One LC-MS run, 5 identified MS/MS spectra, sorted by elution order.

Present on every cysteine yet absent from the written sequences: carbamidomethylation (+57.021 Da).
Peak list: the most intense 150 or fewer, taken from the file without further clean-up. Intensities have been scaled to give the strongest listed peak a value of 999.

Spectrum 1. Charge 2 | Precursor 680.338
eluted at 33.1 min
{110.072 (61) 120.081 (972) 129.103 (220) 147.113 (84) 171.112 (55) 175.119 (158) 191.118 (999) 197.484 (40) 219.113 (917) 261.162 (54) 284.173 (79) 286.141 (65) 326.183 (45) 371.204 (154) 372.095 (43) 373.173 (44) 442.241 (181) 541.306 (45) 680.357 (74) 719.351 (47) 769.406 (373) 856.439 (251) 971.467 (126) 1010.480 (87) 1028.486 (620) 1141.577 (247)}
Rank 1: AFLGDSPMVASHK (prob. 0.99)
Chemical formula: C60H94N16O18S; Source protein: Histidine ammonia-lyase (hutH, A0AAJ6ANP9); Location: 263-275
Ion assignments: 110.072 imm. H; 120.081 imm. F; 129.103 y1-H2O; 147.113 y1; 171.112 int LG; 191.118 a2; 219.113 b2; 261.162 int FL; 284.173 y2; 286.141 int LGD; 371.204 y3; 373.173 int LGDS; 442.241 y4; 541.306 y5; 769.406 y7; 856.439 y8; 971.467 y9; 1010.480 y10-H2O; 1028.486 y10; 1141.577 y11

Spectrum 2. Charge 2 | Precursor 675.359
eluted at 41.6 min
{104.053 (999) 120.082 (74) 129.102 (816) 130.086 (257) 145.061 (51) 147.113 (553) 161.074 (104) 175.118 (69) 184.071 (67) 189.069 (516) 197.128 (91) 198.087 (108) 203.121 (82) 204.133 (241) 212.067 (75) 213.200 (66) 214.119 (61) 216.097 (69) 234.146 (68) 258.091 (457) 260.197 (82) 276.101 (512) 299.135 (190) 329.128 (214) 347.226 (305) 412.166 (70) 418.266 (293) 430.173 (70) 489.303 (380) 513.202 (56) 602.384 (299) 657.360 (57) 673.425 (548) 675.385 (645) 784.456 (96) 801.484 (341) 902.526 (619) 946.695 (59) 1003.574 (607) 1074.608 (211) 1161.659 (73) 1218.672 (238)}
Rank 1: MGSATTQALAASIK (prob. 0.99)
Chemical formula: C56H100N16O20S
Ion assignments: 104.053 imm. M; 129.102 y1-H2O; 130.086 y1-NH3; 145.061 int GS; 147.113 y1; 161.074 a2; 189.069 b2; 198.087 int GSA-H2O; 216.097 int GSA; 258.091 b3-H2O; 260.197 y2; 276.101 b3; 329.128 b4-H2O; 347.226 y3; 418.266 y4; 430.173 b5-H2O; 489.303 y5; 602.384 y6; 673.425 y7; 784.456 y8-NH3; 801.484 y8; 902.526 y9; 1003.574 y10; 1074.608 y11; 1161.659 y12; 1218.672 y13

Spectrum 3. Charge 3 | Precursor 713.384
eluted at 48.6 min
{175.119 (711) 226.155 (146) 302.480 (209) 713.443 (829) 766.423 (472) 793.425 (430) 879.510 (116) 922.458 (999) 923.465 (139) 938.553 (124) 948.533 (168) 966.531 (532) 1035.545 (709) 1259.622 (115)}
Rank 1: [-17.0265]-QRGITINISHIEYETPKR (prob. 0.90)
Chemical formula: C94H152N28O29; Source protein: Elongation factor Tu (tuf, A0ACD4B3X4); Location: 61-78
Ion assignments: 175.119 y1; 226.155 int PK; 766.423 b7; 793.425 y6; 879.510 b8; 922.458 y7; 923.465 y7 iso1; 948.533 b9-H2O; 966.531 b9; 1035.545 y8; 1259.622 y10

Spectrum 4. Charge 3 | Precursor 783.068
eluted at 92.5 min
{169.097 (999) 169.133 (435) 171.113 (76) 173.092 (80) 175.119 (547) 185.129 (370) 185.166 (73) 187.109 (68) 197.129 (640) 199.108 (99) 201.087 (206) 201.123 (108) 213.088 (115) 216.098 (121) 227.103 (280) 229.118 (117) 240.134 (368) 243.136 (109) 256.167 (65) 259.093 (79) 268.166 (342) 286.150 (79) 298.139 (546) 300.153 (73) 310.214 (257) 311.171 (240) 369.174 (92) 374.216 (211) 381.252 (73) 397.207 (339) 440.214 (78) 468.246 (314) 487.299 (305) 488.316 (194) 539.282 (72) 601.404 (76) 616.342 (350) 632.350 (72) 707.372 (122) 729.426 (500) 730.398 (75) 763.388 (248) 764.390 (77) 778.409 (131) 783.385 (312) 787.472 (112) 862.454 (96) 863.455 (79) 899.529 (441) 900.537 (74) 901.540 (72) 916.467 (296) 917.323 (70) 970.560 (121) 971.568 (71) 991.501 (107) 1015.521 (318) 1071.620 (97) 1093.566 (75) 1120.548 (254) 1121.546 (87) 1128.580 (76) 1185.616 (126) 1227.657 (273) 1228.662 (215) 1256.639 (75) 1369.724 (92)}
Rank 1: RFQTVMVEEPDVEDAISILR (prob. 0.90)
Chemical formula: C102H167N27O34S; Source protein: Chaperone protein ClpB (clpB_1, A0A4Y4B7Q1); Location: 337-356
Ion assignments: 175.119 y1; 488.316 y4; 601.404 y5; 632.350 b5; 763.388 b6; 764.390 b6 iso1; 787.472 y7; 862.454 b7; 863.455 b7 iso1; 991.501 b8; 1120.548 b9; 1121.546 b9 iso1; 1227.657 y11; 1228.662 y11 iso1

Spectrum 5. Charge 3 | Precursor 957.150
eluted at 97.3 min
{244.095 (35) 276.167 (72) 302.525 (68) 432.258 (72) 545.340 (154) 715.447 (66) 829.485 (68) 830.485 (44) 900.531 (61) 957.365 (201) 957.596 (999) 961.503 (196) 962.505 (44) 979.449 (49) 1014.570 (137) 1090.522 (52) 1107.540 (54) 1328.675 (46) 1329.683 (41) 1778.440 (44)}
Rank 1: EWVDAAHAVGALASYDQANANGILGVTR (prob. 0.90)
Chemical formula: C125H193N37O41
Ion assignments: 244.095 int DQ; 276.167 y2; 432.258 y4; 545.340 y5; 715.447 y7; 829.485 y8; 830.485 y8 iso1; 900.531 y9; 979.449 b9; 1014.570 y10; 1107.540 b11; 1328.675 y13; 1329.683 y13 iso1

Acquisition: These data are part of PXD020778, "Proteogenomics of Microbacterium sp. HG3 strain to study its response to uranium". The material is from Microbacterium sp. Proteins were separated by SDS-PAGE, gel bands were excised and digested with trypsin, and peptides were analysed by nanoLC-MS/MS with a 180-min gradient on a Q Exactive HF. Conditions of this sample: strain: HG3. Peptides were produced with trypsin as the protease. Recorded on Q Exactive HF.